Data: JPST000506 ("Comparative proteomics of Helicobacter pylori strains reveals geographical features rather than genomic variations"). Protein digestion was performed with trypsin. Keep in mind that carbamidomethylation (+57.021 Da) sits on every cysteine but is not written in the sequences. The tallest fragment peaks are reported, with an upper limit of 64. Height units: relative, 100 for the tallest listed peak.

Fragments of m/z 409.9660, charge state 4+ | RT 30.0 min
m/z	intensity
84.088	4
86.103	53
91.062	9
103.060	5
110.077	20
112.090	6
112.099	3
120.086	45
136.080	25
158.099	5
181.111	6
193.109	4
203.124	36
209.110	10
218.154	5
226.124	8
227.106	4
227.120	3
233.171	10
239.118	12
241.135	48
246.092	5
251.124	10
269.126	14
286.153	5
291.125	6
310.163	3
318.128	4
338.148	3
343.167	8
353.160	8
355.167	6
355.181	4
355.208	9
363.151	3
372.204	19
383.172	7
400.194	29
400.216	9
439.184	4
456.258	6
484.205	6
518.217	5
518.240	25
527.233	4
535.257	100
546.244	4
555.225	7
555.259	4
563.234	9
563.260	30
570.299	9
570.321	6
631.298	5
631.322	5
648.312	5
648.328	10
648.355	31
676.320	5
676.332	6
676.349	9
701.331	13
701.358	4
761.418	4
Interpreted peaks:
112.090  immonium R-NH3
218.154  y2
269.126  b2-NH3
286.153  b2
343.167  b3
355.208  y3
372.204  a4
383.172  b4-NH3
400.194  b4
456.258  y4
535.257  a5
546.244  b5-NH3
563.260  b5
570.299  y5
648.355  a6
676.349  b6
701.331  y6
Candidate peptides:
  REGGYLIFMNTHAK [99%]
Molecular formula: C73H113N21O20S
Precursor mass error: +9.6 ppm
Explained intensity: 39%
Backbone bonds with an ion: 10 of 13
Source protein: 3,4-dihydroxy-2-butanone 4-phosphate synthase (ribB, A0A7K1P0M6)
Measured neutral mass: 1635.835 Da
Order taken from the database: R1-E2, I7-F8, A13-K14